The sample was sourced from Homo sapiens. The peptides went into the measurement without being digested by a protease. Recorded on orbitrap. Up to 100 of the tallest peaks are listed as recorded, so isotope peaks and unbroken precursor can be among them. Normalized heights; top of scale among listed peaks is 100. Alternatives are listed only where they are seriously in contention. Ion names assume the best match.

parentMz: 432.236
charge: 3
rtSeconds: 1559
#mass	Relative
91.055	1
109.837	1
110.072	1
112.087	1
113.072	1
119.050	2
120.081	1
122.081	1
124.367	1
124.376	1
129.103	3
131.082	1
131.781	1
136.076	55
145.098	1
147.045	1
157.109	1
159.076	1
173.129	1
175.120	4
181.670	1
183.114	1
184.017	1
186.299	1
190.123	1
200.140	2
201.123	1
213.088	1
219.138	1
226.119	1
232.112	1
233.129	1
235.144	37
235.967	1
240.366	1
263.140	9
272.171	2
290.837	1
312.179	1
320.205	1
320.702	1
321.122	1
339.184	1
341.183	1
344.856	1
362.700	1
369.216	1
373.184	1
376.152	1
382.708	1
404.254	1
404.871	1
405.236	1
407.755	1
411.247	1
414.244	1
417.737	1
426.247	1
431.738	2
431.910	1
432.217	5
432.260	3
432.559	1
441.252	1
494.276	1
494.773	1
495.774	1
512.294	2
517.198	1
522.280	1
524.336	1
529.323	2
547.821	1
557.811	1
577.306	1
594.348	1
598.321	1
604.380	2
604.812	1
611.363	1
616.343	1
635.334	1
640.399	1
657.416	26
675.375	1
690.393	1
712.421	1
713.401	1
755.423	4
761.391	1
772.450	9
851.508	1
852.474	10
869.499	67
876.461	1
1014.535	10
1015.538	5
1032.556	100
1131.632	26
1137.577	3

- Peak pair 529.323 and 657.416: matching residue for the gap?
  Here the gap is 128.093, a match for lysine (K) with its residue mass of 128.095.

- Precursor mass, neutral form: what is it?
  It comes to 1293.686 Da, via (m/z − 1.00728) × 3.

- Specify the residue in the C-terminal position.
  Arginine, R.

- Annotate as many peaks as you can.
  175.120	y1
272.171	y2
529.323	y4
657.416	y5
772.450	y6
869.499	y7
1032.556	y8
344.856	y8+++
1131.632	y9
263.140	b2
157.109	y1-H2O
411.247	y3-NH3
512.294	y4-NH3
640.399	y5-NH3
320.205	y5-H2O++
320.702	y5-NH3++
755.423	y6-NH3
852.474	y7-NH3
426.247	y7-H2O++
557.811	y9-NH3++
235.144	a2
213.088	int(PD)
341.183	int(PDK)
376.152	int(YPD)
112.087	immonium R-NH3
136.076	immonium Y

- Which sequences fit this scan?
  - YVYPDKTRPR: 99%